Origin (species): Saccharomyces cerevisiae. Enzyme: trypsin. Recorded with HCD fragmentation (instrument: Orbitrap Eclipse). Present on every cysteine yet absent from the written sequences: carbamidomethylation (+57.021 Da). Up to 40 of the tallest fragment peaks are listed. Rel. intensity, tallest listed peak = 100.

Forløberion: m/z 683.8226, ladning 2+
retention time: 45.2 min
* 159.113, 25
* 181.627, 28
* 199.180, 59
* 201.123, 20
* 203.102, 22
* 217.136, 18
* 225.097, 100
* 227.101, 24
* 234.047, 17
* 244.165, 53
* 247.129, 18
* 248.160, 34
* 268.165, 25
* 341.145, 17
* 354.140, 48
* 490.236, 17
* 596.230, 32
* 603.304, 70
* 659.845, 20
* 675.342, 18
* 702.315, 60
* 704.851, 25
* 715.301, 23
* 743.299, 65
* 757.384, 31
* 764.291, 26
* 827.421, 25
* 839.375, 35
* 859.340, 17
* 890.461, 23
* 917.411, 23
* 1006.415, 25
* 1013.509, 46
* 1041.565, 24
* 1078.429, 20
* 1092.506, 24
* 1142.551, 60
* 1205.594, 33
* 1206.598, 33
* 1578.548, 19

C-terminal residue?
Lysine, symbol K.

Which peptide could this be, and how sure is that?
* SHEWFGDFITK | firm

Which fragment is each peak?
[(225.097, "b2"), (248.160, "y2"), (354.140, "b3"), (827.421, "y7"), (859.340, "b7"), (1006.415, "b8"), (1013.509, "y8"), (1142.551, "y9")]
Looks chimeric with: HEDDVFPENSEIIPAVVHPDSNNR, charge 4, m/z 683.32; its peaks: y4 490.236, b5 596.230, y6 702.315, b6 743.299, y7 839.375, y11 1205.594